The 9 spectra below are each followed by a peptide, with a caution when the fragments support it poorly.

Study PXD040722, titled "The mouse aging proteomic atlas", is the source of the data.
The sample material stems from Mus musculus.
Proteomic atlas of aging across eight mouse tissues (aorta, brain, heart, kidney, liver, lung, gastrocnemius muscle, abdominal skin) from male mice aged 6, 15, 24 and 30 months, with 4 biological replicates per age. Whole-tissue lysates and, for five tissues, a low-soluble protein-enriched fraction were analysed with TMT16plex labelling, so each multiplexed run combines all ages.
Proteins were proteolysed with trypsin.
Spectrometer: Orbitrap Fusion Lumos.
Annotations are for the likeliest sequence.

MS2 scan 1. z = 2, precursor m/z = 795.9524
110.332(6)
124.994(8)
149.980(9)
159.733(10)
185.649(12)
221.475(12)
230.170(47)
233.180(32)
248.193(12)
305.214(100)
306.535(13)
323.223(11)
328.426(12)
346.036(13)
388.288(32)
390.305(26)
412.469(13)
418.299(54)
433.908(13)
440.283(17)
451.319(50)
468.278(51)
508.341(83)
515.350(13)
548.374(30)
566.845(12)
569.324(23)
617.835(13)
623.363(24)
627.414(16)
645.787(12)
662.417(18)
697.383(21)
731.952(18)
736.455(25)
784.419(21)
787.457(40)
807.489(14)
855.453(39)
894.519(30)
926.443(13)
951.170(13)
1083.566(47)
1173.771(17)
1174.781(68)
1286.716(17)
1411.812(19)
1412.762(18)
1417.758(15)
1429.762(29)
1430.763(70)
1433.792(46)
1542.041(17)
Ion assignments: 451.319 is y1, 508.341 is y2, 623.363 is y3, 736.455 is y4, 807.489 is y5, 894.519 is y6, 468.278 is b1, 569.324 is b2, 697.383 is b3, 784.419 is b4, 855.453 is b5, 1083.566 is b7, 440.283 is a1, 305.214 is tag ion
Hits: {"[+304.2071]-YTQSALN[+0.9840]GK[+304.2071]": 0.99}
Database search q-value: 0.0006

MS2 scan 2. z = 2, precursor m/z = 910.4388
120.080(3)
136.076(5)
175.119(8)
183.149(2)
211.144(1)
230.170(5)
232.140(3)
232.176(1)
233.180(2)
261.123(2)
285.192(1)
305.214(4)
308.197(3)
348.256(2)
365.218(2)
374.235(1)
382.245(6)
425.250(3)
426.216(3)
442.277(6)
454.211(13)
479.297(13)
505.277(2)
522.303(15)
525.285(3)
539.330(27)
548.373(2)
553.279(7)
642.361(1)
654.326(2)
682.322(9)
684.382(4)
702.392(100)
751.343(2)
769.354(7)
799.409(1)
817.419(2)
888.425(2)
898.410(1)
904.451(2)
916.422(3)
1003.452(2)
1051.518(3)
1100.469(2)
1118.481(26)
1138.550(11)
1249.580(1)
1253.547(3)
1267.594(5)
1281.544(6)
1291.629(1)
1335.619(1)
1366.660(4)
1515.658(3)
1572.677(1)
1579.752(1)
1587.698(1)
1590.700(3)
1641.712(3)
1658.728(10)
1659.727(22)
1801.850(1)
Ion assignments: 175.119 is y1, 232.140 is y2, 442.277 is y4, 539.330 is y5, 702.392 is y6, 817.419 is y7, 904.451 is y8, 1051.518 is y9, 1138.550 is y10, 1267.594 is y11, 1366.660 is y12, 454.211 is b1, 553.279 is b2, 682.322 is b3, 769.354 is b4, 916.422 is b5, 1003.452 is b6, 1118.481 is b7, 1281.544 is b8, 425.250 is y4-17, 522.303 is y5-17, 799.409 is y7-18, 1249.580 is y11-18, 751.343 is b4-18, 898.410 is b5-18, 1100.469 is b7-18, 426.216 is a1, 525.285 is a2, 654.326 is a3, 888.425 is a5, 1253.547 is a8, 183.149 is internal-PL-28, 211.144 is internal-PL, 261.123 is internal-YP, 308.197 is internal-PPL, 365.218 is internal-PPLG, 120.080 is immonium F, 136.076 is immonium Y, 305.214 is tag ion
Hits: {"[+304.2071]-C[+45.9877]VESFSDYPPLGR": 0.90}

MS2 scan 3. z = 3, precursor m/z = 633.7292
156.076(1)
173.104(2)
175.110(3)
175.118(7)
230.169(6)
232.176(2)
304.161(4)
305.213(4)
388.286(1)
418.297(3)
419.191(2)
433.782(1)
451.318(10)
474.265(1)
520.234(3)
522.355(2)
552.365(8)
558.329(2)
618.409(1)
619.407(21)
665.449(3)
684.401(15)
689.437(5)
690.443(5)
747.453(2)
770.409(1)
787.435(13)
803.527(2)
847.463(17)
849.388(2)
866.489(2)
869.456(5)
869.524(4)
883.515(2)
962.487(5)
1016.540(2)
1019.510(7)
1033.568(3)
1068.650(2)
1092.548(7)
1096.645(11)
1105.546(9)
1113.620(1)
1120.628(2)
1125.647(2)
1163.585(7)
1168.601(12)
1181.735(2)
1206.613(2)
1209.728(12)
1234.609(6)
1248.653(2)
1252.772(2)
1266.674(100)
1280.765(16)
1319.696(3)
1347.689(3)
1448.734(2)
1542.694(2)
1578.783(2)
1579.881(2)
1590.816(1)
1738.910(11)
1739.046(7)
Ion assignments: 451.318 is y1, 522.355 is y2, 619.407 is y3, 690.443 is y4, 803.527 is y5, 433.782 is b2^2, 1096.645 is b4, 1209.728 is b5, 1280.765 is b6, 1068.650 is a4, 1181.735 is a5, 1252.772 is a6, 305.213 is tag ion
Hits: {"[+304.2071]-K[+304.2071]ETELAPAK[+304.2071]": 0.99}
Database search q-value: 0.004

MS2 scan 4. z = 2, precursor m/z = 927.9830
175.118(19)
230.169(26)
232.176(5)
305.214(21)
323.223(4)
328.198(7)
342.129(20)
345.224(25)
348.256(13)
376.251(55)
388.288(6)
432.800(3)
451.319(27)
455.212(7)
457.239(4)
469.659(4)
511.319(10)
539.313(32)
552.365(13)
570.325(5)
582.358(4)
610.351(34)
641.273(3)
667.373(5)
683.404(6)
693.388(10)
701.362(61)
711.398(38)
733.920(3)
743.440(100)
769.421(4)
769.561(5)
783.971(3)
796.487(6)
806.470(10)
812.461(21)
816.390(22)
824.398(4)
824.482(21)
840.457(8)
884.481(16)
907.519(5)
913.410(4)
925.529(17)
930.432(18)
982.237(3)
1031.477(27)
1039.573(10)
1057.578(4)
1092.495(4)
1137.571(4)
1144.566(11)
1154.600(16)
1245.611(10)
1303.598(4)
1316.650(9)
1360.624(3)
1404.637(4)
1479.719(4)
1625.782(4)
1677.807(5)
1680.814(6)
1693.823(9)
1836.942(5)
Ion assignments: 451.319 is y1, 552.365 is y2, 701.362 is y3, 816.390 is y4, 930.432 is y5, 1031.477 is y6, 1144.566 is y7, 1245.611 is y8, 1316.650 is y9, 1479.719 is y10, 376.251 is b1, 539.313 is b2, 610.351 is b3, 711.398 is b4, 824.482 is b5, 925.529 is b6, 1039.573 is b7, 1154.600 is b8, 1303.598 is b9, 1404.637 is b10, 913.410 is y5-17, 693.388 is b4-18, 806.470 is b5-18, 907.519 is b6-18, 1137.571 is b8-17, 348.256 is a1, 511.319 is a2, 582.358 is a3, 683.404 is a4, 796.487 is a5, 305.214 is tag ion
Hits: {"[+304.2071]-AYATITNN[+0.9840]C[+45.9877]TK[+304.2071]": 0.90}

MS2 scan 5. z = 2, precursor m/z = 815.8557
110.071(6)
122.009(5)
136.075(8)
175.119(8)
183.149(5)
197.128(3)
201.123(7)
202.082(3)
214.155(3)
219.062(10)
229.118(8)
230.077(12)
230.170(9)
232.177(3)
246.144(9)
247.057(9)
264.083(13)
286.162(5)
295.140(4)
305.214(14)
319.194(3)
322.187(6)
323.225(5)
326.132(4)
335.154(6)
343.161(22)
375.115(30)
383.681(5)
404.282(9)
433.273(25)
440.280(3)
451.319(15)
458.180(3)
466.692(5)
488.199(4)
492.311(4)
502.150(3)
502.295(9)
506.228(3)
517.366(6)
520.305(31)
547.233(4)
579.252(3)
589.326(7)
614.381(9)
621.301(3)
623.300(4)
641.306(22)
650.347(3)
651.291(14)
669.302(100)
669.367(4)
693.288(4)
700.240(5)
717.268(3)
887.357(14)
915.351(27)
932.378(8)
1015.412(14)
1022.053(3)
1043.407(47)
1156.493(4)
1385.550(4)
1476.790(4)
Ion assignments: 246.144 is y2, 433.273 is b1, 520.305 is b2, 669.302 is b3, 915.351 is b5, 1043.407 is b6, 1156.493 is b7, 229.118 is y2-17, 343.161 is y3-18, 502.295 is b2-18, 651.291 is b3-18, 492.311 is a2, 641.306 is a3, 887.357 is a5, 1015.412 is a6, 202.082 is internal-ND-28, 219.062 is internal-C[+45.9877]P-28, 230.077 is internal-ND, 247.057 is internal-C[+45.9877]P, 375.115 is internal-PC[+45.9877]Q, 488.199 is internal-PC[+45.9877]QI, 717.268 is internal-PC[+45.9877]QIND, 305.214 is tag ion
Hits: {"[+304.2071]-QSC[+45.9877]PC[+45.9877]QINDLN": 0.90}

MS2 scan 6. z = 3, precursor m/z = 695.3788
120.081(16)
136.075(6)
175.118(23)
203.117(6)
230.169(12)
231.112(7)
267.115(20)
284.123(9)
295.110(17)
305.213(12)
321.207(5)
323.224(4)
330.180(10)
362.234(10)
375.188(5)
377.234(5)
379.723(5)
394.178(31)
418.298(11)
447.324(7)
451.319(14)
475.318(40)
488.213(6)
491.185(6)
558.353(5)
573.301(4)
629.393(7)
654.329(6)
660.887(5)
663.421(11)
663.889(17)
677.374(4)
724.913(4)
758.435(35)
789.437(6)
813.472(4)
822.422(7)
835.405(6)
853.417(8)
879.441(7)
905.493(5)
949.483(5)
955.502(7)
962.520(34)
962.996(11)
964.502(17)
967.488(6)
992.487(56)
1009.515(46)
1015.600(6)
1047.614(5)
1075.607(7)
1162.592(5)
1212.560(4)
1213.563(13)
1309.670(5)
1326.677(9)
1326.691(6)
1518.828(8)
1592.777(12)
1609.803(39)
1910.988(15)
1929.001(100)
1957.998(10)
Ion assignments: 175.118 is y1, 1009.515 is y10, 1326.691 is y13, 1609.803 is y16, 362.234 is b1, 475.318 is b2, 629.393 is b4, 758.435 is b5, 962.520 is b7, 1075.607 is b8, 955.502 is b17^2, 654.329 is y6-17, 822.422 is y8-17, 879.441 is y9-17, 992.487 is y10-17, 1162.592 is y12-17, 1309.670 is y13-17, 1592.777 is y16-17, 447.324 is a2, 1047.614 is a8, 284.123 is internal-PGE, 488.213 is internal-PGEFG, 120.081 is immonium F, 305.213 is tag ion
Hits: {"[+304.2071]-GLPGEFGLP[+15.9949]GPAGPRGER": 0.40}

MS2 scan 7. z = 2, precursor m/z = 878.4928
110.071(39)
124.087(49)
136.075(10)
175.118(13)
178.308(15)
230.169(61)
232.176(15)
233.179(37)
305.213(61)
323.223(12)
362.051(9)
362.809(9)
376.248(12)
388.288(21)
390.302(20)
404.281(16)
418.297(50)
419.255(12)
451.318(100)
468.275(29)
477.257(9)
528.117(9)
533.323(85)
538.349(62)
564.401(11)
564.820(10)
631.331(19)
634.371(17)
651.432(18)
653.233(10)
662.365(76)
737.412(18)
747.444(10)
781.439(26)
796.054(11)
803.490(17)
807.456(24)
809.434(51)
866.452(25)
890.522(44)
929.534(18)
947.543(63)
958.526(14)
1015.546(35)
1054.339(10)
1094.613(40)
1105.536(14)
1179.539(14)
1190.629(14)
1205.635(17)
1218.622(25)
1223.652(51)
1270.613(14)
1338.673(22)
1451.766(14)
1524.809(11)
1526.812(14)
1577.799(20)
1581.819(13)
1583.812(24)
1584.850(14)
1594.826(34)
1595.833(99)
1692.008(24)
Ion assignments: 451.318 is y1, 538.349 is y2, 651.432 is y3, 890.522 is y5, 947.543 is y6, 1094.613 is y7, 1223.652 is y8, 1338.673 is y9, 418.297 is b1, 533.323 is b2, 662.365 is b3, 809.434 is b4, 866.452 is b5, 1105.536 is b7, 1218.622 is b8, 929.534 is y6-18, 1205.635 is y8-18, 390.302 is a1, 634.371 is a3, 781.439 is a4, 1190.629 is a8, 305.213 is tag ion
Hits: {"[+304.2071]-LDEFGE[-18.0106]QLSK[+304.2071]": 0.90}
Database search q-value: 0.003

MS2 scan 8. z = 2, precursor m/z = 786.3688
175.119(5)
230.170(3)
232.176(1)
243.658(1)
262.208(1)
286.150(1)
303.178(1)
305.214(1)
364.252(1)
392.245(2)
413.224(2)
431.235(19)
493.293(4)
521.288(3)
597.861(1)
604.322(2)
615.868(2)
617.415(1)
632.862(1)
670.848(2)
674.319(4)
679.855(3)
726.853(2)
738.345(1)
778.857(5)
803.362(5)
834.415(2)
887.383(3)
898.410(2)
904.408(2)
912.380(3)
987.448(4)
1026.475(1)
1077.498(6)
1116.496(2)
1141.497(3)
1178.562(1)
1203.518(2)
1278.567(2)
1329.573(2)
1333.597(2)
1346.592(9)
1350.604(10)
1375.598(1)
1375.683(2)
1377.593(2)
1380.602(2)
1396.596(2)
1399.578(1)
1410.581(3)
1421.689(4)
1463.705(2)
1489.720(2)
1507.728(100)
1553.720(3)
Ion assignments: 175.119 is y1, 303.178 is y2, 431.235 is y3, 674.319 is y5, 803.362 is y6, 904.408 is y7, 392.245 is b1, 521.288 is b2, 898.410 is b5, 1026.475 is b6, 1141.497 is b7, 286.150 is y2-17, 413.224 is y3-18, 887.383 is y7-17, 987.448 is y8-64, 604.322 is b3-64, 834.415 is b5-64, 1077.498 is b7-64, 364.252 is a1, 493.293 is a2, 305.214 is tag ion
Hits: {"[+304.2071]-SEM[+15.9949]TEQDQQR": 0.99}
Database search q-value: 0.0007

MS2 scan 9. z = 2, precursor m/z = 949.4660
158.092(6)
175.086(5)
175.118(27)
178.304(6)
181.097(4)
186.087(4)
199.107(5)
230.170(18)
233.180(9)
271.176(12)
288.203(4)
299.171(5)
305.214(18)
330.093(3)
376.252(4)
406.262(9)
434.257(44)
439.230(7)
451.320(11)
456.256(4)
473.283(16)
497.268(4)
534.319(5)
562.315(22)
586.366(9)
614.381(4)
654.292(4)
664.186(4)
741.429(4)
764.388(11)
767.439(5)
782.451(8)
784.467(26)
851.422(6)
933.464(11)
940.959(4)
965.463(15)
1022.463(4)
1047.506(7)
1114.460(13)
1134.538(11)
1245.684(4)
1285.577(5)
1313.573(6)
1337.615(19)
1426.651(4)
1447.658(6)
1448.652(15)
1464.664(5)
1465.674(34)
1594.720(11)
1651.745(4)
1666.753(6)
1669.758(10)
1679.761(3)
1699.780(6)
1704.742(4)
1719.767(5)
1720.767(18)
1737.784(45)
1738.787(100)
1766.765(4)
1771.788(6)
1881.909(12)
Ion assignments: 175.118 is y1, 288.203 is y2, 473.283 is y4, 586.366 is y5, 784.467 is y7, 933.464 is y8, 1047.506 is y9, 1134.538 is y10, 1464.664 is y12, 434.257 is b1, 562.315 is b2, 764.388 is b3, 851.422 is b4, 965.463 is b5, 1114.460 is b6, 158.092 is y1-17, 271.176 is y2-17, 456.256 is y4-17, 767.439 is y7-17, 406.262 is a1, 534.319 is a2, 940.959 is precursor-17^2, 299.171 is internal-IGQ, 497.268 is internal-PTIGQ, 305.214 is tag ion
Hits: {"[+304.2071]-EQW[+15.9949]SNC[+45.9877]PTIGQIR": 0.40}